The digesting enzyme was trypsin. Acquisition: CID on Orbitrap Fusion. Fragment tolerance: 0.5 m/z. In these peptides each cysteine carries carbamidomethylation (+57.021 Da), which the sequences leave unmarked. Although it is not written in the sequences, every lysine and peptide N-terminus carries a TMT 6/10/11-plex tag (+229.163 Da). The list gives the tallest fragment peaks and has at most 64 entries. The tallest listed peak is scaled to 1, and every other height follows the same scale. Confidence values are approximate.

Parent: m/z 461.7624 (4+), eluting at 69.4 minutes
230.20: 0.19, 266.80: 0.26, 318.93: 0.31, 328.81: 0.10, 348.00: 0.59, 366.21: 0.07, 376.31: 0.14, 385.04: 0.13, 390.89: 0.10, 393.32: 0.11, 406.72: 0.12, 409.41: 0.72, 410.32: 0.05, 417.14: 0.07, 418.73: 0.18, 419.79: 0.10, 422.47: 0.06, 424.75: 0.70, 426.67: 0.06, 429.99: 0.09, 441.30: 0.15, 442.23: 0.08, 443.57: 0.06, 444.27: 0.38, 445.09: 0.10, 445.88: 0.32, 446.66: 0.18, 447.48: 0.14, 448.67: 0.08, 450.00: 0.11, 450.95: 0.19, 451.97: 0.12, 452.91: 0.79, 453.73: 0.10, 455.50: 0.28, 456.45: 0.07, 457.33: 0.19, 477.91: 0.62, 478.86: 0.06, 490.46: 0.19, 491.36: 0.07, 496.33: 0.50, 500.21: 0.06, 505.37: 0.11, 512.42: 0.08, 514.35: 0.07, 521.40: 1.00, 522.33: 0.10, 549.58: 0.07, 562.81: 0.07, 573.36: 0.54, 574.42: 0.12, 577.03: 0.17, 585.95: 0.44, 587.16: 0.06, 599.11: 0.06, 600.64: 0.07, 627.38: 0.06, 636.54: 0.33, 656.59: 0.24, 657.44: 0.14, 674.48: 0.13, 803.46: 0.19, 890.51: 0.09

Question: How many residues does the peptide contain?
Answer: Length: 12 residues.

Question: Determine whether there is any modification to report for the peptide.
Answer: No modification to report.

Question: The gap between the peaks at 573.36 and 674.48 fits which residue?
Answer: Taking the difference yields 101.12, in agreement with threonine (T), residue mass 101.05.

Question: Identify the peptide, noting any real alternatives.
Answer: TLETESHGLDRK (confident, 99%)

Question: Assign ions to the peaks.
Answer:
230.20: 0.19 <unassigned>, 266.80: 0.26 <y2^2+>, 318.93: 0.31 <y6^3+>, 328.81: 0.10 <unassigned>, 348.00: 0.59 <y7^3+>, 366.21: 0.07 <unassigned>, 376.31: 0.14 <y1>, 385.04: 0.13 <unassigned>, 390.89: 0.10 <unassigned>, 393.32: 0.11 <unassigned>, 406.72: 0.12 <unassigned>, 409.41: 0.72 <y5^2+>, 410.32: 0.05 <unassigned>, 417.14: 0.07 <unassigned>, 418.73: 0.18 <unassigned>, 419.79: 0.10 <unassigned>, 422.47: 0.06 <unassigned>, 424.75: 0.70 <y9^3+>, 426.67: 0.06 <unassigned>, 429.99: 0.09 <unassigned>, 441.30: 0.15 <unassigned>, 442.23: 0.08 <unassigned>, 443.57: 0.06 <unassigned>, 444.27: 0.38 <b2>, 445.09: 0.10 <b2 isotope>, 445.88: 0.32 <b6^2+>, 446.66: 0.18 <unassigned>, 447.48: 0.14 <unassigned>, 448.67: 0.08 <unassigned>, 450.00: 0.11 <unassigned>, 450.95: 0.19 <unassigned>, 451.97: 0.12 <unassigned>, 452.91: 0.79 <unassigned>, 453.73: 0.10 <unassigned>, 455.50: 0.28 <unassigned>, 456.45: 0.07 <unassigned>, 457.33: 0.19 <prec-H2O^4+>, 477.91: 0.62 <y6^2+>, 478.86: 0.06 <unassigned>, 490.46: 0.19 <b11^3+>, 491.36: 0.07 <unassigned>, 496.33: 0.50 <unassigned>, 500.21: 0.06 <unassigned>, 505.37: 0.11 <b7-H2O^2+ or y11^3+>, 512.42: 0.08 <y7-H2O^2+>, 514.35: 0.07 <unassigned>, 521.40: 1.00 <y7^2+>, 522.33: 0.10 <unassigned>, 549.58: 0.07 <unassigned>, 562.81: 0.07 <unassigned>, 573.36: 0.54 <b3>, 574.42: 0.12 <b3 isotope>, 577.03: 0.17 <unassigned>, 585.95: 0.44 <y8^2+>, 587.16: 0.06 <unassigned>, 599.11: 0.06 <unassigned>, 600.64: 0.07 <unassigned>, 627.38: 0.06 <y9-H2O^2+>, 636.54: 0.33 <y9^2+>, 656.59: 0.24 <unassigned>, 657.44: 0.14 <unassigned>, 674.48: 0.13 <b4>, 803.46: 0.19 <b5>, 890.51: 0.09 <b6>

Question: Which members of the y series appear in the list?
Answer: y1, y2, y5, y6, y7, y8 and y9.

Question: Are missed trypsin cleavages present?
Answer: The count is 1, after R11.

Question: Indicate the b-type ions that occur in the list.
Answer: b2, b3, b4, b5, b6 and b11.